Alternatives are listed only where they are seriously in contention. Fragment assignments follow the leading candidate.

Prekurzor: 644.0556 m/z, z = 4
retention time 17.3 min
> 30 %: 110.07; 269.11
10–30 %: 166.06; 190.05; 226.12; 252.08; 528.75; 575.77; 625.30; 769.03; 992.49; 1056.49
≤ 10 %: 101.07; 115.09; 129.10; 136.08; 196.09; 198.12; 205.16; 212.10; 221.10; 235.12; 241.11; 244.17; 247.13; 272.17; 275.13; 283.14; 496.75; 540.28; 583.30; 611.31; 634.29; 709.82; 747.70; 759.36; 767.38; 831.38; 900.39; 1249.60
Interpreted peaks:
  110.07 Imm-H
  269.11 b2
  528.75 y9^2+
  1056.49 y9
  625.30 y16^3+
  769.03 y20^3+
  226.12 int. PQ
  992.49 y9-CH4SO
  241.11 a2
  275.13 int. HH
  831.38 y7
  101.07 Imm-Q
  136.08 Imm-Y
  583.30 y5
  709.82 b12^2+
  235.12 int. HP
  198.12 int. PQ-CO
  496.75 y9-CH4SO^2+
  759.36 b13^2+
  212.10 int. PN
  247.13 int. HH-CO
  272.17 y2
  767.38 y7-CH4SO
Match: MHPNYGHGHHIHVPQTM[Oxidation]SSHPR - high
Modifications: oxidation on M17
Calculated mass: 2572.1713 Da
Error: +8.5 ppm
Cleavages seen: 7 of 21
Order taken from the database: M1-H2, P3-G6, H7-H12, P14-Q15, T16-M17, S18-H20, P21-R22

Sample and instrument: The sample analysed here came from Homo sapiens. Experimental condition: strain: U2OS; material: cells; method: Q Exactive HF; fraction: F3. Cleavage enzyme: trypsin. The technique used to fragment the peptides was HCD.